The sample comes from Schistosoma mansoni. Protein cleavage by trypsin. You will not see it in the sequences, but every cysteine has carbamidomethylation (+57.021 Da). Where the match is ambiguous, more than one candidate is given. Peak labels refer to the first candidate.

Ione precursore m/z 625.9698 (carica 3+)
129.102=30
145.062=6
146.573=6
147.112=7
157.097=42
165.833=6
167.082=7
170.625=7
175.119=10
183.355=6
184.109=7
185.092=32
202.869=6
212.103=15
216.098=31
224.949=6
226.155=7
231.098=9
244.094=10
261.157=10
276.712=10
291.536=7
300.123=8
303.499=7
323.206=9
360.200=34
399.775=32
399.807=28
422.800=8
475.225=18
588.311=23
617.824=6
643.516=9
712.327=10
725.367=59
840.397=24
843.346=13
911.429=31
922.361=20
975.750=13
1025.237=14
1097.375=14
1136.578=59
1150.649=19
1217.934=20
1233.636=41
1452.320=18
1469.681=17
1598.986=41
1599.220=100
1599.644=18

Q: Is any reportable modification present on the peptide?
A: None.

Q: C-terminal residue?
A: Arginine, written R.

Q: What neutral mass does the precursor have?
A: Using (m/z − 1.00728) × 3, the mass is 1874.888 Da.

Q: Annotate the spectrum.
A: 175.119: y1+, 360.200: y3+, 475.225: y4+, 588.311: y5+, 725.367: y6+, 840.397: y7+, 911.429: y8+, 1136.578: y10+, 1233.636: y11+, 185.092: b2+, 167.082: b2-H2O+, 157.097: a2+, 323.206: PPK internal

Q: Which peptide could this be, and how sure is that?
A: SPNTENPPKADHLDANR (0.99)

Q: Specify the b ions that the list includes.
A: b2.